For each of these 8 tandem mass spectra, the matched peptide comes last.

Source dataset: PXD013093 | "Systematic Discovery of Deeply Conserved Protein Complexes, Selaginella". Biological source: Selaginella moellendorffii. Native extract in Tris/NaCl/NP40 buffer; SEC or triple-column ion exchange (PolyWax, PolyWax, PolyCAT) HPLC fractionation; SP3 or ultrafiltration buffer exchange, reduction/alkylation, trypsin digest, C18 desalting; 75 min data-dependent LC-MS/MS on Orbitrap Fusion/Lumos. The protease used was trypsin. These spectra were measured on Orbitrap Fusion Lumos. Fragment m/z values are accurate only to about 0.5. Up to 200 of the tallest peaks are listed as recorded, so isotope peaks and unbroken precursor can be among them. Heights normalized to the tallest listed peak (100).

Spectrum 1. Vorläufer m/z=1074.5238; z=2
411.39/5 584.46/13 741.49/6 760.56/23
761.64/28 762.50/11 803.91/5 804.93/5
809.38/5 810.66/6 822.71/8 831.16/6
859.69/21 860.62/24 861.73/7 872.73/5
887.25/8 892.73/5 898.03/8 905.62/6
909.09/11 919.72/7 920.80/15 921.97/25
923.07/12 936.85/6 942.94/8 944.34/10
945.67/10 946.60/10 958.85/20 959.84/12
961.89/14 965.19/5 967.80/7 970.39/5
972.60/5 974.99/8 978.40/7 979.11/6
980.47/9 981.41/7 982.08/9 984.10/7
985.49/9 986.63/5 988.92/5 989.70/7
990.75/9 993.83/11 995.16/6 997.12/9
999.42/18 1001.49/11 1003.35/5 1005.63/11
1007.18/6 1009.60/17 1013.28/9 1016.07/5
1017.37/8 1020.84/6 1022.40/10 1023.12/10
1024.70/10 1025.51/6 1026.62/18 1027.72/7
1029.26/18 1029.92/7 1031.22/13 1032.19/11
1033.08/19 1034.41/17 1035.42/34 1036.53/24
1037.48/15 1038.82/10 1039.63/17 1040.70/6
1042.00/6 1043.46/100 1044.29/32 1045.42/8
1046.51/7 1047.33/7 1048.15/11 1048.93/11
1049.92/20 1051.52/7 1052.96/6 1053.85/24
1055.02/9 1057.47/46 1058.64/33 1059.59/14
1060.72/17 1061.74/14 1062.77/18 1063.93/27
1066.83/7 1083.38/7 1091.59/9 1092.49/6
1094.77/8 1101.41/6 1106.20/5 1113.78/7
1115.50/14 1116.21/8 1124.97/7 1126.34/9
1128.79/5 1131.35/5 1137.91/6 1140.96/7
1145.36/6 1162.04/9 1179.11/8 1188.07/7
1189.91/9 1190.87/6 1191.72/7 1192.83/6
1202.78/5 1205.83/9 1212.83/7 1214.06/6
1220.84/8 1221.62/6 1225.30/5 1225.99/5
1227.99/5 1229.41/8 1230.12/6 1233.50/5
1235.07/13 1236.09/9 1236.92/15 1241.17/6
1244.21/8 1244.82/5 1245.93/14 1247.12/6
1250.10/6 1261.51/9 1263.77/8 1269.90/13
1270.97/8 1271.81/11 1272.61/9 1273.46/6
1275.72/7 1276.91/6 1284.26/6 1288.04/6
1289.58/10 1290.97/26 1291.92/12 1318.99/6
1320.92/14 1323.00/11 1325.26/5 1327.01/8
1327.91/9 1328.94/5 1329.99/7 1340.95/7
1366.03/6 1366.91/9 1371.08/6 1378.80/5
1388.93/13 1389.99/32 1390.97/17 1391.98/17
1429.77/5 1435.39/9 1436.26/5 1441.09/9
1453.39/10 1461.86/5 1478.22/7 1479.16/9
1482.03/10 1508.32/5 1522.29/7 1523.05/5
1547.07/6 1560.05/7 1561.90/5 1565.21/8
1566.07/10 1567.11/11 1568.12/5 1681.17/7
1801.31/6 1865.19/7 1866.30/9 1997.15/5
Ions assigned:
760.56,y7
859.69,y8
958.85,y9
1057.47,y10
584.46,b5
1091.59,b10
1289.58,b12
1388.93,b13
1271.81,b12-H2O
959.84,y9 isotope
1058.64,y10 isotope
1092.49,b10 isotope
Possible sequences:
#1 HFALDSSGEM(+15.99)VVVGLQNSNK, strong, 90%
Modified residues: oxidation on M10
Calculated monoisotopic mass: 2147.0317 Da
Species: Selaginella moellendorffii

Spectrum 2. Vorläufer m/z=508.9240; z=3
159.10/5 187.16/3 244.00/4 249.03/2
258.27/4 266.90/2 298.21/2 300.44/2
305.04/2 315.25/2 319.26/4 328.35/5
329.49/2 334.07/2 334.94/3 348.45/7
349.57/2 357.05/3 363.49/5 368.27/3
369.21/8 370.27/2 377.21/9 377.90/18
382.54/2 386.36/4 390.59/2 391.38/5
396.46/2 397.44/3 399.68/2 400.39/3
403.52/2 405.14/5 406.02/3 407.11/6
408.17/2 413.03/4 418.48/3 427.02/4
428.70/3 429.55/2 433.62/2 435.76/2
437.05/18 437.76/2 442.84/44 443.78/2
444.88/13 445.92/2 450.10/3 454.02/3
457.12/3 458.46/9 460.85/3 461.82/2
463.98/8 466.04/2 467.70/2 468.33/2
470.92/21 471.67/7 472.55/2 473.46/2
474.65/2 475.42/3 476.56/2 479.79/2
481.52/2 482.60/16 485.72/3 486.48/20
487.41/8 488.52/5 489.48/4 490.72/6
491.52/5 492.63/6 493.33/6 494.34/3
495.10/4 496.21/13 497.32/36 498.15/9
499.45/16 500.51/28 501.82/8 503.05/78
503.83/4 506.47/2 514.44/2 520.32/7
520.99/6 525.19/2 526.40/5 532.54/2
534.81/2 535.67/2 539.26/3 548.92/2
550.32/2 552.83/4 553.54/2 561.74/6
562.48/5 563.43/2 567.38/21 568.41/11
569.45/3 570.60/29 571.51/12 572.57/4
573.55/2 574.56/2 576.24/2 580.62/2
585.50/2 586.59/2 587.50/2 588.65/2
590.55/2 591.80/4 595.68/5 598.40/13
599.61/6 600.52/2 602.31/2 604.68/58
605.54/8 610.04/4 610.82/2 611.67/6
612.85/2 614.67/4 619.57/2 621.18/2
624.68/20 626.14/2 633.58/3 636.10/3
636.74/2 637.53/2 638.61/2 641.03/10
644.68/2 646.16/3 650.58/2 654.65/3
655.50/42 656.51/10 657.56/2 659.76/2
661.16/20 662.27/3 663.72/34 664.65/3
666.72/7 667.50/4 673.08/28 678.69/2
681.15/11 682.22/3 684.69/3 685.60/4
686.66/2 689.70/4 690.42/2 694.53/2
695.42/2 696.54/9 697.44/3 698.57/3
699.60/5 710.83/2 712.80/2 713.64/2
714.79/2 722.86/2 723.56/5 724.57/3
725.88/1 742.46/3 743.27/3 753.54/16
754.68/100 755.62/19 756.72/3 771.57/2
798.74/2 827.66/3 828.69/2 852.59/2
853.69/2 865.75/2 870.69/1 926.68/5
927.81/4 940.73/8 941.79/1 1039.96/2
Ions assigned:
526.40,y4
655.50,y5
754.68,y6
377.90,y6++
470.92,y7++
570.60,y9++
663.72,y10++
442.84,y10+++
500.51,b8++
496.21,b4-H2O
567.38,b5-H2O
497.32,y8-H2O++ or b4-NH3
503.05,parent-H2O+++
159.10,imm W
568.41,b5-H2O isotope
656.51,y5 isotope
755.62,y6 isotope
Possible sequences:
#1 QAWQAWVEEHIK, very strong, 99%
Modified residues: none
Calculated monoisotopic mass: 1523.7521 Da

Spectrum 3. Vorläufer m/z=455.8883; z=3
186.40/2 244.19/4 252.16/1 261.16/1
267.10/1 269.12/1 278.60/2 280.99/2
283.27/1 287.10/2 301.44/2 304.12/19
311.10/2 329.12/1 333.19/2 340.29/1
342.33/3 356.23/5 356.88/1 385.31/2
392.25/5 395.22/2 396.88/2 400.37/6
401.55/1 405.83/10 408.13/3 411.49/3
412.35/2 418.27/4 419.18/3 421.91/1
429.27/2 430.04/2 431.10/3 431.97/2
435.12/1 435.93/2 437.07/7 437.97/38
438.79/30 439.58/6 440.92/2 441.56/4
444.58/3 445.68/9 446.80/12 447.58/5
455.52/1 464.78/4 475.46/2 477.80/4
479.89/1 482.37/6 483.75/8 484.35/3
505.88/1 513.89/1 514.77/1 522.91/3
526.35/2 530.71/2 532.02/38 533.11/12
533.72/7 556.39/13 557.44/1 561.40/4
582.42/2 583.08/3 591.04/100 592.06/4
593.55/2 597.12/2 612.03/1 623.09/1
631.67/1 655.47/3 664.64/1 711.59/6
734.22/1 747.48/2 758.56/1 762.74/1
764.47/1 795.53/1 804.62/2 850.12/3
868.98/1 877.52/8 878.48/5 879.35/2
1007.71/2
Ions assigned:
304.12,y2
556.39,y4
655.47,y5
591.04,y10++
186.40,b2
301.44,b3
400.37,b4
711.59,b7
405.83,b8++
532.02,b10++
401.55,b4 isotope
557.44,y4 isotope
Possible sequences:
#1 GKDVSSHVHDER, very strong, 99%
Modified residues: none
Calculated monoisotopic mass: 1364.6433 Da

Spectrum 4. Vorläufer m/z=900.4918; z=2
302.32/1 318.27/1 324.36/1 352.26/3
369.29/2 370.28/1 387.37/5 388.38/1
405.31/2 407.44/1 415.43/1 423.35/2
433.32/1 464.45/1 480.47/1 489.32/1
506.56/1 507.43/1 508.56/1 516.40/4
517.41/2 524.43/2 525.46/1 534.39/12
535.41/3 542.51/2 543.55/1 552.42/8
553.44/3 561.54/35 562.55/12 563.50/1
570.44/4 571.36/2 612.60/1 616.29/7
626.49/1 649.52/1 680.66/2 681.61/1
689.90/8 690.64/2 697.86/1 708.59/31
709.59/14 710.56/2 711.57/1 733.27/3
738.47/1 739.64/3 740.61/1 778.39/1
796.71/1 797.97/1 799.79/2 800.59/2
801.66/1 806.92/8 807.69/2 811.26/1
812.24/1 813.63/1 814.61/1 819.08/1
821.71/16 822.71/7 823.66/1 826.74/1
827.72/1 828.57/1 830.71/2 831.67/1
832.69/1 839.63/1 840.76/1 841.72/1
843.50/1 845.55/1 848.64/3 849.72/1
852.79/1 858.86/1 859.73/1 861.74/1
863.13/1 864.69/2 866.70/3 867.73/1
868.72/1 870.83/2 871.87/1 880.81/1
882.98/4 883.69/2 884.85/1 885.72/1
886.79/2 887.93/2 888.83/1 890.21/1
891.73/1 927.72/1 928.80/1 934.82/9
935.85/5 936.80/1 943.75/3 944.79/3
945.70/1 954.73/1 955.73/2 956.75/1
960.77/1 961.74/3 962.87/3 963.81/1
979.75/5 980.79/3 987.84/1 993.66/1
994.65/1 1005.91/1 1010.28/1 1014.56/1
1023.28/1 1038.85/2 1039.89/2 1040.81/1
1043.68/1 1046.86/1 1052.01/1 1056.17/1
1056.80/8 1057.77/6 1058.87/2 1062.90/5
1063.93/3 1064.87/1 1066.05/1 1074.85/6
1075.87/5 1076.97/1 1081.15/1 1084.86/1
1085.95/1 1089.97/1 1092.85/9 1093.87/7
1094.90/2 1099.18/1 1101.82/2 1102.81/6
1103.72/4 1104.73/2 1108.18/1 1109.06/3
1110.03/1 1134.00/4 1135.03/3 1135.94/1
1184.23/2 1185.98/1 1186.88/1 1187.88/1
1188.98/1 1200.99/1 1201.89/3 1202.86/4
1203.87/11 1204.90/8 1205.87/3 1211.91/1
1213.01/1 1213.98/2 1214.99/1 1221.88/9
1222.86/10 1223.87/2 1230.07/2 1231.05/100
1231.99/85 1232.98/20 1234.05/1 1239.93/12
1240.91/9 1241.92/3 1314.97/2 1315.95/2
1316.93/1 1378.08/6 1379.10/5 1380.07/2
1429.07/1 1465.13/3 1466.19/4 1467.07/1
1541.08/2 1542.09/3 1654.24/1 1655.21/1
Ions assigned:
561.54,y5
708.59,y6
821.71,y7
934.82,y8
1062.90,y9
1134.00,y10
1231.05,y11
1378.08,y12
689.90,y12++
1465.13,y13
733.27,y13++
806.92,y14++
570.44,b5
866.70,b8
979.75,b9
1092.85,b10
1239.93,b11
690.64,y6-H2O
405.31,b4-H2O
552.42,b5-H2O
848.64,b8-H2O
961.74,b9-H2O
1074.85,b10-H2O
1221.88,b11-H2O
1222.86,b11-NH3
562.55,y5 isotope
571.36,b5 isotope
709.59,y6 isotope
822.71,y7 isotope
849.72,b8-H2O isotope
867.73,b8 isotope
935.85,y8 isotope
980.79,b9 isotope
1063.93,y9 isotope
1093.87,b10 isotope
1135.03,y10 isotope
1223.87,b11-NH3 isotope
1231.99,y11 isotope
1240.91,b11 isotope
1379.10,y12 isotope
1466.19,y13 isotope
Possible sequences:
#1 STFSFPAQILFPGFLK, very strong, 99%
Modified residues: none
Calculated monoisotopic mass: 1798.9658 Da

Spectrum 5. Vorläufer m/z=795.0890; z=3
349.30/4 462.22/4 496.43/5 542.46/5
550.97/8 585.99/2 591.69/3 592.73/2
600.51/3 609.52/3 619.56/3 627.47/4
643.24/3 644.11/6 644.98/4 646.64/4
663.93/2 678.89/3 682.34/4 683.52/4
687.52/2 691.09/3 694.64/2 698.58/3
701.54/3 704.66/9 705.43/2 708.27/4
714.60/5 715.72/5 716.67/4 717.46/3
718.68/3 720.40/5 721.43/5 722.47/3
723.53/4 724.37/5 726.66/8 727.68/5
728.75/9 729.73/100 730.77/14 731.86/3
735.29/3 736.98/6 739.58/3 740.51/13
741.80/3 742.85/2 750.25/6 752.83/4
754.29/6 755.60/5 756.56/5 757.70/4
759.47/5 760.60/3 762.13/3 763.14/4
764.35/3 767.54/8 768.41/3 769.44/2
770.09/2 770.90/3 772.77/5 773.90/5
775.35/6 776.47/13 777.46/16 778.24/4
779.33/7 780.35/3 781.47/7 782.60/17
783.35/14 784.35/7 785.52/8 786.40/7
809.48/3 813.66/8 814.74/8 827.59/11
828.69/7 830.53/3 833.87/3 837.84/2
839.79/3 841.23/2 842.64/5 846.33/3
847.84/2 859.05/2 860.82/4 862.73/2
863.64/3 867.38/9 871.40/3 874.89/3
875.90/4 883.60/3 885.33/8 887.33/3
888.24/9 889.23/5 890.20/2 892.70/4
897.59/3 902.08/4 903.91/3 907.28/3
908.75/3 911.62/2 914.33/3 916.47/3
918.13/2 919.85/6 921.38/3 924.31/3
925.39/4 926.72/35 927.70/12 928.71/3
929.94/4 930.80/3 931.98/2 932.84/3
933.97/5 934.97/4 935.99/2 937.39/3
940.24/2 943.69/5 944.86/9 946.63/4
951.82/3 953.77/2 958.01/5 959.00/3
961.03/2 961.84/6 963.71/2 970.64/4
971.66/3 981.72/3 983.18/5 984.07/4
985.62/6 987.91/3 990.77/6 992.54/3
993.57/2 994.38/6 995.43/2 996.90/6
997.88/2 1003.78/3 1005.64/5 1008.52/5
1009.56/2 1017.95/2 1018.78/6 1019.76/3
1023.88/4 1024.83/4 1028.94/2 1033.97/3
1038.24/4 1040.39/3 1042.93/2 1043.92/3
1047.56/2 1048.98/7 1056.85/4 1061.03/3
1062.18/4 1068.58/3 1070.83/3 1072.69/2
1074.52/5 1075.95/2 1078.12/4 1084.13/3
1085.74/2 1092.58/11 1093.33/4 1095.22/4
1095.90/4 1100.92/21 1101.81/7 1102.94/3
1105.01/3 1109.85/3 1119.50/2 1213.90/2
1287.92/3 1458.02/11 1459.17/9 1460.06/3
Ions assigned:
646.64,y6
1003.78,y9
1100.92,y10
1213.90,y11
1458.02,y13
729.73,y13++
814.74,y15++
888.24,y16++
944.86,y17++
1092.58,y20++
496.43,b5
609.52,b6
756.56,b7
827.59,b8
926.72,b9
828.69,b8 isotope
927.70,b9 isotope
1101.81,y10 isotope
1459.17,y13 isotope
Possible sequences:
#1 (+42.01)-ASPVVLM(+15.99)AVPM(+15.99)LPDLELALDSK, very strong, 99%
Modified residues: acetylation on the N-terminus, oxidation on M7 and oxidation on M11
Calculated monoisotopic mass: 2382.2426 Da

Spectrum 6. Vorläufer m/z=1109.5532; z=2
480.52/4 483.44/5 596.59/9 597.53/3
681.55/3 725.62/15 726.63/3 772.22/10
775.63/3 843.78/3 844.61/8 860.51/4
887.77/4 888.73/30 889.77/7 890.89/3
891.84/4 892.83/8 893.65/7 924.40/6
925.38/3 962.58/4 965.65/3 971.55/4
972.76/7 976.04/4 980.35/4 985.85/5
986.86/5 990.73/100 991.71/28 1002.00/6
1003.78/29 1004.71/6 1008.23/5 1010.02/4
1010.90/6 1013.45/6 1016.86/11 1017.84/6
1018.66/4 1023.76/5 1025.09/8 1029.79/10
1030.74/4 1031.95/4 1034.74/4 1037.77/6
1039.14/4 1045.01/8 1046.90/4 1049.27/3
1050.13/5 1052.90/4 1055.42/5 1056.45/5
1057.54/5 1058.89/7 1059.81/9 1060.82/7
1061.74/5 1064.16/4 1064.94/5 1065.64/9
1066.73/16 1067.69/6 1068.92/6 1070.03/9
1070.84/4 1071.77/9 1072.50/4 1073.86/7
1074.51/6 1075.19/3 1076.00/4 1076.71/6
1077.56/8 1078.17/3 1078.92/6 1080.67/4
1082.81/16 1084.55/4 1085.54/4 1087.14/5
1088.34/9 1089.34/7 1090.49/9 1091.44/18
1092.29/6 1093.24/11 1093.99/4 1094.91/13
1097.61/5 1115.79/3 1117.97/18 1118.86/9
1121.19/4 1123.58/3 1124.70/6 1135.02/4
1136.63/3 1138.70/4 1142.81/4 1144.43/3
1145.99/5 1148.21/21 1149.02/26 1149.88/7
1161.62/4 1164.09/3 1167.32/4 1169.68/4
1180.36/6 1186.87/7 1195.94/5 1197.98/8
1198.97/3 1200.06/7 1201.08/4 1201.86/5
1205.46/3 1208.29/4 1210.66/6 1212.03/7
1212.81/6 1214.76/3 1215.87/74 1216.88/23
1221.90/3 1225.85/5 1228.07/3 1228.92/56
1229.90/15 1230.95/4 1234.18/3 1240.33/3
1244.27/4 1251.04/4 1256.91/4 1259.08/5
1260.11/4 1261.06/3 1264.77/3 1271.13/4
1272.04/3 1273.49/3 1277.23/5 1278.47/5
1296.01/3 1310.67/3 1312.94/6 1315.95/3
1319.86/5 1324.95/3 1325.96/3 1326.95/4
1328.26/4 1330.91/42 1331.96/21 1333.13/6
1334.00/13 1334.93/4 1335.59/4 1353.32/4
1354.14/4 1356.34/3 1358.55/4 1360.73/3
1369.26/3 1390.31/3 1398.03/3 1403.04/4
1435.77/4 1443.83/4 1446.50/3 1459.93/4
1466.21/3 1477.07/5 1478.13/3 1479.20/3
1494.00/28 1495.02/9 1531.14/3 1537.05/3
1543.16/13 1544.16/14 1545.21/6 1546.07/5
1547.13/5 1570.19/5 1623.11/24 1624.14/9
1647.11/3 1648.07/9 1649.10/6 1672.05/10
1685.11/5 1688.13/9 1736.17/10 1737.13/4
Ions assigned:
990.73,y10
1215.87,y12
1330.91,y13
1494.00,y14
1623.11,y15
1736.17,y16
483.44,b5
596.59,b6
725.62,b7
888.73,b8
1003.78,b9
1228.92,b11
1325.96,b12
1685.11,b15
972.76,y10-H2O
1082.81,b10-H2O
597.53,b6 isotope
726.63,b7 isotope
889.77,b8 isotope
991.71,y10 isotope
1004.71,b9 isotope
1216.88,y12 isotope
1229.90,b11 isotope
1331.96,y13 isotope
1495.02,y14 isotope
1624.14,y15 isotope
1737.13,y16 isotope
Possible sequences:
#1 AVQLAIEYDPQPPFDSGSVGK, very strong, 99%
Modified residues: none
Calculated monoisotopic mass: 2217.0954 Da
Species: Selaginella moellendorffii

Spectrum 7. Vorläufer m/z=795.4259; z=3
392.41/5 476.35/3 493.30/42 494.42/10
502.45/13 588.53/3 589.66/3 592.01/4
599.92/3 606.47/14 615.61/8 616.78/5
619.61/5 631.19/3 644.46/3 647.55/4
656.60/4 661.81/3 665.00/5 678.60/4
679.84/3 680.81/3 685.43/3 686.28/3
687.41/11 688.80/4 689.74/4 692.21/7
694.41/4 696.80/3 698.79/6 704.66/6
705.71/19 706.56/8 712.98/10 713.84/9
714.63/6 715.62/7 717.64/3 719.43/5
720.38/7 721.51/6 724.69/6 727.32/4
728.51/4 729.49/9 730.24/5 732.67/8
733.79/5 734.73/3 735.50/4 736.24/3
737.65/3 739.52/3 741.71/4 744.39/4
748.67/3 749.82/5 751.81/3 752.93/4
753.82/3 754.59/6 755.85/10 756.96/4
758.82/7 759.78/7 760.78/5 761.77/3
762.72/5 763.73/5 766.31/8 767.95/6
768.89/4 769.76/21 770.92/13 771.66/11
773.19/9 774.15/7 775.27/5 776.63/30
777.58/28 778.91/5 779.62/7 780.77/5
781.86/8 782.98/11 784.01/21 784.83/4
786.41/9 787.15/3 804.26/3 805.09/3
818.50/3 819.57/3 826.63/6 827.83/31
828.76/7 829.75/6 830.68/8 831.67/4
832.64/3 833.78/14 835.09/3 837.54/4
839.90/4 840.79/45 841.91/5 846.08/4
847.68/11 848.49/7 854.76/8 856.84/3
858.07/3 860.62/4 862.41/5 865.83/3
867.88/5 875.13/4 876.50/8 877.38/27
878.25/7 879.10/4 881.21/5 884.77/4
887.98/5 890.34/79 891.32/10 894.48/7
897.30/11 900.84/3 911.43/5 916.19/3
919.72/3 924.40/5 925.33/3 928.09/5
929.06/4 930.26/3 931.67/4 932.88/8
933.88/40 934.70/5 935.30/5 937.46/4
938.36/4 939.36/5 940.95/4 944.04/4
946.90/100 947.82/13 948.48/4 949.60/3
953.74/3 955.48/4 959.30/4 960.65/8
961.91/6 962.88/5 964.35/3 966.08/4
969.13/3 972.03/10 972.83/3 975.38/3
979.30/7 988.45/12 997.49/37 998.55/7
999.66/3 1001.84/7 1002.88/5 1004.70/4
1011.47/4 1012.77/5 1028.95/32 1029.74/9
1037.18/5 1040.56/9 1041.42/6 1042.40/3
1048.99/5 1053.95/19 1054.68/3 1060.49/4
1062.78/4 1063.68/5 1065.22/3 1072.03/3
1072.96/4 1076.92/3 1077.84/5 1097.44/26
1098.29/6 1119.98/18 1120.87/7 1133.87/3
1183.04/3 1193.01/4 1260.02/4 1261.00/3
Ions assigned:
493.30,y4
606.47,y5
705.71,y6
776.63,y7
847.68,y8
960.65,y9
735.50,b8
712.98,b15++
769.76,b16++
840.79,b18++
890.34,b19++
946.90,b20++
997.49,b21++
1119.98,b23++
988.45,b21-H2O++
1053.95,b22-H2O++
494.42,y4 isotope
706.56,y6 isotope
848.49,y8 isotope
Possible sequences:
#1 DGHAVVVGGGYIGLELAAVLTMNK, strong, 90%
Modified residues: none
Calculated monoisotopic mass: 2383.2570 Da

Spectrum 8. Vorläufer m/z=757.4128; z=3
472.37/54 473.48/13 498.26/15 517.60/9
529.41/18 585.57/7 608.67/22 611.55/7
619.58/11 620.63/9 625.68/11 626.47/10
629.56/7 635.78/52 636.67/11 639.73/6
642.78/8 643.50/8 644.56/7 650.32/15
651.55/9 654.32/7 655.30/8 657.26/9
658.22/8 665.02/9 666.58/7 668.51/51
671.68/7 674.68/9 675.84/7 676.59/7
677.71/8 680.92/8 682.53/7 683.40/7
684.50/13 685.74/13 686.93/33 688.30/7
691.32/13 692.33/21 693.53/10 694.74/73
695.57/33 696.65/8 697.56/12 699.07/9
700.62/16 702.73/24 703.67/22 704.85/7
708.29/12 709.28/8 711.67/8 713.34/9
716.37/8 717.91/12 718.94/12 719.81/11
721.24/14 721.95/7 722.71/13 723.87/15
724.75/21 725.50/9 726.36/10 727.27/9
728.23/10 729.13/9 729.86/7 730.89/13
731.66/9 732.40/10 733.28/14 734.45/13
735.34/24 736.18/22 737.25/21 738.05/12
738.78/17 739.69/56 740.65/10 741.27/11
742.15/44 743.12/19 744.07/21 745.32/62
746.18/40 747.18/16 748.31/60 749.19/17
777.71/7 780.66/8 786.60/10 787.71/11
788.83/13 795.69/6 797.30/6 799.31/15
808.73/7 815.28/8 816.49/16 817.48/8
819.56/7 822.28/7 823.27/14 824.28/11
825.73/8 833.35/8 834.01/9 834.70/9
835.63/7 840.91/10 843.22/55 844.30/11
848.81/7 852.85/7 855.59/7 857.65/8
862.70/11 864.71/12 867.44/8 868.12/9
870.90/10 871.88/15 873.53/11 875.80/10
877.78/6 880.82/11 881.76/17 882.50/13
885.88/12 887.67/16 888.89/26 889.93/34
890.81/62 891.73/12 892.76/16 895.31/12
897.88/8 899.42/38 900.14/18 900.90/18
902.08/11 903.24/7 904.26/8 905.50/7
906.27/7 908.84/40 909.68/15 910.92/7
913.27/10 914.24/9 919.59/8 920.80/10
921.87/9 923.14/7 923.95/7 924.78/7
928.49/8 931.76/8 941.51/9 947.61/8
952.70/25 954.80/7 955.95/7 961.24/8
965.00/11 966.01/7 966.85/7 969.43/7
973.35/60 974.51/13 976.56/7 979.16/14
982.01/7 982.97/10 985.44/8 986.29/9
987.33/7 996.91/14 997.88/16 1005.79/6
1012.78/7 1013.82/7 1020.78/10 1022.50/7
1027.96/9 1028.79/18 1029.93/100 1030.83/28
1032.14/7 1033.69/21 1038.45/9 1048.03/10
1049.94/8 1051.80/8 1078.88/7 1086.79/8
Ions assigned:
843.22,y15++
908.84,y16++
973.35,y17++
1029.93,y18++
686.93,y18+++
Possible sequences:
#1 VLLEMSTIM(+15.99)SEKPLTVAHVR, strong, 95%
Modified residues: oxidation on M9
Calculated monoisotopic mass: 2269.2174 Da